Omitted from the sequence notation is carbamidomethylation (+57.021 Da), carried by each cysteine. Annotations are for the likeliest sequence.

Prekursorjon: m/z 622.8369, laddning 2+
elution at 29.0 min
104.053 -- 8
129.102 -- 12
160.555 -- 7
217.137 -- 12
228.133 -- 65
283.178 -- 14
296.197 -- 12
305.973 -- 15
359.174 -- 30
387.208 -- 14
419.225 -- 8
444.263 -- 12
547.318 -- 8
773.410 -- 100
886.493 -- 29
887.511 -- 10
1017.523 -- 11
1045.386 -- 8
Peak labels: {"y4": 419.225, "y5 +K": 547.318, "y7 +PE": 773.410, "y7^2": 387.208, "y8 +L": 886.493, "y9 +M": 1017.523, "b3 +GGI": 228.133, "b4 +M": 359.174, "y1-18": 129.102, "imm. M": 104.053}
Match: GGIMLPEKSQGK
Certainty: 0.90
Modified residues: none | Molecular formula: C53H93N15O17S | Monoisotopic mass: 1243.6595 Da | Error: -0.2 ppm | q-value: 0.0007 | Source protein: 10 kDa heat shock protein, mitochondrial (HSPE1, P61604) | Taxon: Homo sapiens | Residues whose order the peaks leave open: G1-I3, P6-E7, S9-K12

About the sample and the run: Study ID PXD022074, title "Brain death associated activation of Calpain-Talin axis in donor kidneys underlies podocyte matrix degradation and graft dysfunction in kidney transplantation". Organism of origin: Homo sapiens. Sample details: run type: fraction series; material: kidney cortex biopsy, pooled; fraction: gel slice 24. The proteins underwent trypsin digestion. These spectra were measured on Q Exactive HF.